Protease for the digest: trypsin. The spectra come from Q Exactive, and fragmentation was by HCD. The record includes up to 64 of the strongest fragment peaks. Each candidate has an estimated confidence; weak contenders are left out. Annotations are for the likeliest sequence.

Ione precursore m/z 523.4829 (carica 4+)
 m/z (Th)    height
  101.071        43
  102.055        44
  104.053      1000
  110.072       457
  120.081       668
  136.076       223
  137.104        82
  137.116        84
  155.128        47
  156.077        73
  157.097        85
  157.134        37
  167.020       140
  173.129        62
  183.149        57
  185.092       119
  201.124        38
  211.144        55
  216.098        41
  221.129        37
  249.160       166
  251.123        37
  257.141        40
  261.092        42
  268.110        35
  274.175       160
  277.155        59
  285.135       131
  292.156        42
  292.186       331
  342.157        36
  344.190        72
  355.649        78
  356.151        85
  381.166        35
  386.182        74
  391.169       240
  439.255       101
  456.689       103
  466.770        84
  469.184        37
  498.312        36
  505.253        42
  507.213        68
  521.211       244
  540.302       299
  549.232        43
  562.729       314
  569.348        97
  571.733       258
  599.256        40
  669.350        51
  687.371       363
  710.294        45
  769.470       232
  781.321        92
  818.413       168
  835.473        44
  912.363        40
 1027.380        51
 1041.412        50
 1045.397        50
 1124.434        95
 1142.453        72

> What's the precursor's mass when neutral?
The value is 2089.902 Da, the product of (m/z − 1.00728) and 4.

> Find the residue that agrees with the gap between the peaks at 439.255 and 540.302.
Taking the difference yields 101.047, in agreement with threonine (T), residue mass 101.048.

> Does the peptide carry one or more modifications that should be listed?
Reportable modification: yes; a heavy SILAC label on K17.

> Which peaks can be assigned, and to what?
101.071,Imm-Q
102.055,Imm-E
104.053,Imm-M
110.072,Imm-H
120.081,Imm-F
137.116,y1-H2O
155.128,y1
157.097,a2
185.092,b2
216.098,SQ internal
257.141,FH-CO internal
261.092,ME internal
274.175,y2-H2O
285.135,FH internal
292.186,y2
344.190,y5²⁺
355.649,b6²⁺
386.182,TFH internal
391.169,b7²⁺
439.255,y3
456.689,b8²⁺
469.184,MEHA internal
521.211,b9²⁺
540.302,y4
562.729,b10-H2O²⁺
571.733,b10²⁺
687.371,y5
710.294,b6
781.321,b7
818.413,y6
912.363,b8
1041.412,b9
1142.453,b10

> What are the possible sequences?
1. PSQMEHAMETMMFTFHK[+8.0142]: 0.99

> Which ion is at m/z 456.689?
What appears at m/z 456.689 is b8²⁺, namely the first 8 residues (PSQMEHAM), charge 2+.

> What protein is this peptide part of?
Protein S100-A10 (S100A10, P60903), residues 2 to 18.

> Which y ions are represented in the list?
y1, y2, y3, y4, y5 and y6.

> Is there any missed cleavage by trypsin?
Missed cleavages: none.